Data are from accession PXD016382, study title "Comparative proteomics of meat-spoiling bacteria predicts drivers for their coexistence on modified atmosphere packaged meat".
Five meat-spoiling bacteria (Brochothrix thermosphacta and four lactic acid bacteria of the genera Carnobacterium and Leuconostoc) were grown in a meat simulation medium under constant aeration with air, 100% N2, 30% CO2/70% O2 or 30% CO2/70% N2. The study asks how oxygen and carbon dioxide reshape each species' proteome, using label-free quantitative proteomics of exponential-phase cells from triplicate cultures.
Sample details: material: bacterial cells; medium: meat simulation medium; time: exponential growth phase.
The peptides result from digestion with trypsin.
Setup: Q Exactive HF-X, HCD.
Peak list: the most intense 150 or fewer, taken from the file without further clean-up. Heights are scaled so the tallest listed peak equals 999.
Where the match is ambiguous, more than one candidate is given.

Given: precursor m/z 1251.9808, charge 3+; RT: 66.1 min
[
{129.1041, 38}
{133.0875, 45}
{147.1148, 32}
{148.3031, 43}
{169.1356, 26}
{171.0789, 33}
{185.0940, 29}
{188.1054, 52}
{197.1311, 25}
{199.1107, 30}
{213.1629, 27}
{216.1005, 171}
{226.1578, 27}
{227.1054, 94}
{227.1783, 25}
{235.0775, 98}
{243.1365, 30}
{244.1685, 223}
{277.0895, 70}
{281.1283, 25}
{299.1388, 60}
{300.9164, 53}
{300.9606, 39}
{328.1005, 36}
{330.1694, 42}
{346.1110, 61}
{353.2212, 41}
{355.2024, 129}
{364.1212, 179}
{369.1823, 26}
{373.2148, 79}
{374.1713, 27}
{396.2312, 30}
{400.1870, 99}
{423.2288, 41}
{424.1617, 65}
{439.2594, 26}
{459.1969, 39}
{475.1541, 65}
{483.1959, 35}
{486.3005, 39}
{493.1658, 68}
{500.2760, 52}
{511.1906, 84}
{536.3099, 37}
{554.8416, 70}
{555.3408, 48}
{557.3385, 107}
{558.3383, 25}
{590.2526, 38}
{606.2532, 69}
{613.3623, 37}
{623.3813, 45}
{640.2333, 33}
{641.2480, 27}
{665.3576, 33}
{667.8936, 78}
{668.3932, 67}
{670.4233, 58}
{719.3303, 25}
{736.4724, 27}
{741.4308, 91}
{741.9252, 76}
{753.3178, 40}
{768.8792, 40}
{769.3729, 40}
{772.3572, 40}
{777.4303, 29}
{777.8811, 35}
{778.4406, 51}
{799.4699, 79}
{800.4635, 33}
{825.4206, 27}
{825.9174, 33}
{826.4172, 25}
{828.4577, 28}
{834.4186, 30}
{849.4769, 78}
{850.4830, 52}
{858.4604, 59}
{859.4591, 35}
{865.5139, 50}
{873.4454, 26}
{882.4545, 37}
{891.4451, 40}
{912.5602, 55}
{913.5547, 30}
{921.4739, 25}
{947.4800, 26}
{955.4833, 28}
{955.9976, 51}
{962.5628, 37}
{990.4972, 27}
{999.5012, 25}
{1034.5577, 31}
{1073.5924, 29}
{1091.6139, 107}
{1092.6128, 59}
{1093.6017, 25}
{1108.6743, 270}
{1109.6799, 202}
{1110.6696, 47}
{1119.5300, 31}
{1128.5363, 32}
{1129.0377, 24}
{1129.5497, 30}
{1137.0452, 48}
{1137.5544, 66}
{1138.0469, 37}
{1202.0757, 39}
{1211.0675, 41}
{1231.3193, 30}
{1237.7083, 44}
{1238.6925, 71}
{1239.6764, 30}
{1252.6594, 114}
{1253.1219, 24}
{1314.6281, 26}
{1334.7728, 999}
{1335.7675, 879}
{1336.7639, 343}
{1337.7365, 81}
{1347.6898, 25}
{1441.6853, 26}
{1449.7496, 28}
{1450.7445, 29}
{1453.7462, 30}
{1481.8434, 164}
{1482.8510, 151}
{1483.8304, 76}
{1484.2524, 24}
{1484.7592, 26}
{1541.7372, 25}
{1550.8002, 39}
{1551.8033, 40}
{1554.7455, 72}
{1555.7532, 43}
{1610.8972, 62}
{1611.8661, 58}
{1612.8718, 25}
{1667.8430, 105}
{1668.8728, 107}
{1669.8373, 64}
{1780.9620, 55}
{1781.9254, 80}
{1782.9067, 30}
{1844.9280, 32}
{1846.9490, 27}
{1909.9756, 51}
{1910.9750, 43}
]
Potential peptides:
#1 NTTTGDSLTAVDHQLILESM[+15.9949]EFPEPVIELAIEPK [almost certain]
Modifications: oxidation on M20
Error: +13.3 ppm
Backbone bonds with an ion: 21 of 33
Taxon: Leuconostoc gelidum
Order not fixed by the main ion series: N1-T2, G5-D6, S7-Q14, S19-M20, P25-V26
Ion assignments: y(1)-H2O at 129.1041, y(1) at 147.1148, internal-PV-CO at 169.1356, a(2) at 188.1054, internal-PV at 197.1311, internal-PE-CO at 199.1107, internal-VI at 213.1629, b(2) at 216.1005, y(2)-H2O at 226.1578, internal-PE at 227.1054, internal-LI at 227.1783, internal-SM[+15.9949] at 235.0775, internal-LE at 243.1365, y(2) at 244.1685, internal-M[+15.9949]E at 277.0895, b(3)-H2O at 299.1388, internal-LES at 330.1694, internal-ESM[+15.9949]-H2O at 346.1110, y(3)-H2O at 355.2024, internal-ESM[+15.9949] at 364.1212, y(3) at 373.2148, b(4)-H2O at 400.1870, internal-PEPV at 423.2288, internal-M[+15.9949]EF at 424.1617, internal-EPVI at 439.2594, y(4) at 486.3005, internal-ESM[+15.9949]E at 493.1658, internal-SM[+15.9949]EF at 511.1906, y(10)++ at 554.8416, y(10)++ isotope at 555.3408, y(5) at 557.3385, y(5) isotope at 558.3383, b(6) at 590.2526, internal-PVIELA at 623.3813, internal-PEPVIE at 665.3576, y(12)++ at 667.8936, y(12)++ isotope at 668.3932, y(6) at 670.4233, y(13)++ at 741.4308, b(15)-H2O++ at 768.8792, b(8)-H2O at 772.3572, b(15)++ at 777.8811, y(7) at 799.4699, b(16)-H2O++ at 825.4206, b(16)-NH3++ at 825.9174, b(16)-NH3++ isotope at 826.4172, b(16)++ at 834.4186, b(17)-NH3++ at 882.4545, y(8) at 912.5602, b(18)++ at 955.4833, b(19)-NH3++ at 990.4972, y(10) at 1108.6743, y(10) isotope at 1109.6799, b(21)-NH3++ at 1128.5363, b(21)-NH3++ isotope at 1129.0377, b(21)++ at 1137.0452, b(21)++ isotope at 1137.5544, b(21)++ 2nd isotope at 1138.0469, b(22)-NH3++ at 1202.0757, y(11) at 1237.7083, b(24)-H2O++ at 1314.6281, y(12) at 1334.7728, y(12) isotope at 1335.7675, y(12) 2nd isotope at 1336.7639, b(14) at 1441.6853, y(13) at 1481.8434, y(13) isotope at 1482.8510, b(15) at 1554.7455, b(15) isotope at 1555.7532, y(14) at 1610.8972, b(16) at 1667.8430, y(30)++ at 1668.8728, b(17) at 1780.9620, y(16) at 1844.9280, b(18) at 1909.9756, b(18) isotope at 1910.9750